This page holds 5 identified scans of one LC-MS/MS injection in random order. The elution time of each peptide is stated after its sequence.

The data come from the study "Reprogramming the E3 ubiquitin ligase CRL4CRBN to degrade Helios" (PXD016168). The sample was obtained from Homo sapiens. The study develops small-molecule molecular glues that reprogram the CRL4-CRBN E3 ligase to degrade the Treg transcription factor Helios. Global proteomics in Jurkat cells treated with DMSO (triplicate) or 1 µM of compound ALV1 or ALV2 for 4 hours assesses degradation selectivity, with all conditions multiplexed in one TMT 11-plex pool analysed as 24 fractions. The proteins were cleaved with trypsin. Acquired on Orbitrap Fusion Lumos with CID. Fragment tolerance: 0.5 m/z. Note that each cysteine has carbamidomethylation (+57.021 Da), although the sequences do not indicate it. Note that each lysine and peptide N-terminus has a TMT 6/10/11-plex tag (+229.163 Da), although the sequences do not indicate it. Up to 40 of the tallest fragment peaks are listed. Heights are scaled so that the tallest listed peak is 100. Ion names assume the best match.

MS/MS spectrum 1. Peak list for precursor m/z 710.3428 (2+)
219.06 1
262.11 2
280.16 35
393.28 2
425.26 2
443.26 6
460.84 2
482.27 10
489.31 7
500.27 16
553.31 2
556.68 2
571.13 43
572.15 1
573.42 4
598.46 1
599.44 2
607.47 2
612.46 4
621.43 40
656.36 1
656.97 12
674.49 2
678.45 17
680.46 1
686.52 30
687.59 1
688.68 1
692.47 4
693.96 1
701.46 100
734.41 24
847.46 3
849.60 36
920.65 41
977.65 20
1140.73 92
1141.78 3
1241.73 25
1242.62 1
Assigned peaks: 280.16 (y2+), 443.26 (y3+), 500.27 (y4+), 571.13 (y5+), 734.41 (y6+), 847.46 (y7+), 573.42 (b4+), 686.52 (b5+), 849.60 (b6+), 920.65 (b7+), 977.65 (b8+), 1140.73 (b9+), 1241.73 (b10+), 425.26 (y3-H2O+), 482.27 (y4-H2O+), 553.31 (y5-H2O+), 701.46 (precursor-H2O++), 572.15 (y5+ 13C), 687.59 (b5+ 13C), 1141.78 (b9+ 13C), 1242.62 (b10+ 13C)
First choice: GASQIYAGYTC (99%)
Eluted at 69.5 min

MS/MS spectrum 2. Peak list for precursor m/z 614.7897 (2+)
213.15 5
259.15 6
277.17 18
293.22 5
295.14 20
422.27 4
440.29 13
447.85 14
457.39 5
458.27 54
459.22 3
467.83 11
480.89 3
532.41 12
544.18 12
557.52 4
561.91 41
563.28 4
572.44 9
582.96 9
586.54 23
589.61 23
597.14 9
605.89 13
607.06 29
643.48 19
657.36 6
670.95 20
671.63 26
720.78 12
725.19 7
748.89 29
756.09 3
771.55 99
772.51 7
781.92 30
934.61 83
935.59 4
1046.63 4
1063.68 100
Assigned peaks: 295.14 (y2+), 458.27 (y3+), 657.36 (y5+), 457.39 (b2+), 572.44 (b3+), 643.48 (b4+), 771.55 (b5+), 934.61 (b6+), 1063.68 (b7+), 277.17 (y2-H2O+), 1046.63 (b7-NH3+), 440.29 (y3-H2O+ or b2-NH3+), 605.89 (precursor-H2O++), 459.22 (y3+ 13C), 935.59 (b6+ 13C)
First choice: NLDAQYEM[Oxidation] (99%)
Eluted at 41.2 min

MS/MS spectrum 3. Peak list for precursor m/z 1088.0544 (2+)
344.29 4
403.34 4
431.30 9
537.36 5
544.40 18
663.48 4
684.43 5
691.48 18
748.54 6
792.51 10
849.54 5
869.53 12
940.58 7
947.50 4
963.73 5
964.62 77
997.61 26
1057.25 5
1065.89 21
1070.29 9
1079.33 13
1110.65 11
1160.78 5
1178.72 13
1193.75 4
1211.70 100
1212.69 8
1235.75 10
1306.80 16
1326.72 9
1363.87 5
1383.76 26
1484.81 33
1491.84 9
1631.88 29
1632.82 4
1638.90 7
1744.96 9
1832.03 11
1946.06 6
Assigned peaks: 537.36 (y4+), 684.43 (y5+), 869.53 (y7+), 940.58 (y8+), 997.61 (y9+), 1110.65 (y10+), 1211.70 (y11+), 1326.72 (y12+), 1383.76 (y13+), 1484.81 (y14+), 1631.88 (y15+), 1744.96 (y16+), 1832.03 (y17+), 344.29 (b1+), 431.30 (b2+), 544.40 (b3+), 691.48 (b4+), 792.51 (b5+), 849.54 (b6+), 964.62 (b7+), 1178.72 (b9+), 1235.75 (b10+), 1306.80 (b11+), 1363.87 (b12+), 1491.84 (b13+), 1638.90 (b14+), 1193.75 (y11-H2O+), 947.50 (b7-NH3+), 1160.78 (b9-H2O+), 403.34 (a2+), 663.48 (a4+), 1079.33 (precursor-H2O++), 1212.69 (y11+ 13C), 1632.82 (y15+ 13C)
First choice: NSLFTGDTLGAGQFSFQR (99%)
Eluted at 168.7 min

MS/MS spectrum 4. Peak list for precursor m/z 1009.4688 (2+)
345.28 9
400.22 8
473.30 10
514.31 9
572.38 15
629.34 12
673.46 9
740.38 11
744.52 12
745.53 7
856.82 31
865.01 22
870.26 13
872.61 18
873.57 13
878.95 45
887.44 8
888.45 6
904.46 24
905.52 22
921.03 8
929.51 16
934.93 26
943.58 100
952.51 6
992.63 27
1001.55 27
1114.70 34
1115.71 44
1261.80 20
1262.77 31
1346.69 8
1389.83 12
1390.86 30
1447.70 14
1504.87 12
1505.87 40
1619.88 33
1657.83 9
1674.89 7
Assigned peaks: 400.22 (y3+), 514.31 (y4+), 629.34 (y5+), 904.46 (y7+), 345.28 (b1+), 473.30 (b2+), 572.38 (b3+), 673.46 (b4+), 744.52 (b5+), 872.61 (b6+), 1001.55 (b7+), 1114.70 (b8+), 1261.80 (b9+), 1389.83 (b10+), 1504.87 (b11+), 740.38 (y6-NH3+), 887.44 (y7-NH3+), 745.53 (b5+ 13C)
First choice: DQVTAQEIFQDNHED (99%)
Eluted at 79.3 min

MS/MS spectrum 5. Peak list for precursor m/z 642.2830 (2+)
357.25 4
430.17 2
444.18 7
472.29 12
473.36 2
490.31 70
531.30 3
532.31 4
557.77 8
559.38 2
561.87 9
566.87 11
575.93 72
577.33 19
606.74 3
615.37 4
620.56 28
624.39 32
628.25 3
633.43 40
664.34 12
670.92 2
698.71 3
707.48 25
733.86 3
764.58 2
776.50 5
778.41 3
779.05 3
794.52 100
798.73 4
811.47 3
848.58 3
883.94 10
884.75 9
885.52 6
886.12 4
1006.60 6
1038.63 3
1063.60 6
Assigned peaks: 490.31 (y5+), 577.33 (y6+), 664.34 (y7+), 811.47 (y8+), 620.56 (b4+), 707.48 (b5+), 794.52 (b6+), 1006.60 (b8+), 1063.60 (b9+), 472.29 (y5-H2O+), 559.38 (y6-H2O+), 776.50 (b6-H2O+), 633.43 (precursor-H2O++)
First choice: DAGFSSPDGSD (99%)
Eluted at 34.8 min